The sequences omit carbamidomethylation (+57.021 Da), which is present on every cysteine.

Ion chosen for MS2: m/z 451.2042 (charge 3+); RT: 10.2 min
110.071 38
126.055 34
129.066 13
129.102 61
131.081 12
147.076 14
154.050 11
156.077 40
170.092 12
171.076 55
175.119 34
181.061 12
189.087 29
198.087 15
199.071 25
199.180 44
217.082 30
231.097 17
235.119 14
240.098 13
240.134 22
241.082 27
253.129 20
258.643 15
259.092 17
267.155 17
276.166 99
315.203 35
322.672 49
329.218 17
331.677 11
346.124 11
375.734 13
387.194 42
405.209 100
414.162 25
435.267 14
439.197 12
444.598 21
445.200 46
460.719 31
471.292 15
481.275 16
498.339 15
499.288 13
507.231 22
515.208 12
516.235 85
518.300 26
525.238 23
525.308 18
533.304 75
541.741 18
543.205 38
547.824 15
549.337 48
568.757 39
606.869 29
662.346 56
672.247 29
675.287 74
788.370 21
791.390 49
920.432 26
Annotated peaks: 175.119 [y1], 189.087 [int(SE-CO)], 198.087 [b2-H2O], 199.071 [b2-NH3], 217.082 [int(SE)], 231.097 [int(ET)], 241.082 [int(EE-H2O)], 258.643 [y4-NH3^2], 259.092 [int(EE)], 267.155 [y4^2], 276.166 [y2], 322.672 [y5-H2O^2], 331.677 [y5^2], 346.124 [int(SEE)], 405.209 [y3], 414.162 [b4-H2O], 445.200 [precursor-H2O^3], 460.719 [y7^2], 516.235 [y8-H2O^2], 525.238 [y8^2], 533.304 [y4], 543.205 [b5-H2O], 568.757 [y9^2], 662.346 [y5], 672.247 [b6-H2O], 791.390 [y6], 920.432 [y7]
Assignment: QSSEEEEKETR
Confidence: high
Precursor error: +0.6 ppm
Protein: Zinc transporter SLC39A7 (SLC39A7, Q92504)
Residues: 274-284
Organism: Homo sapiens
Residues the ladder does not order: Q1-S2

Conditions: This sample is of Homo sapiens origin. The proteins underwent trypsin digestion. The method of fragmentation was HCD.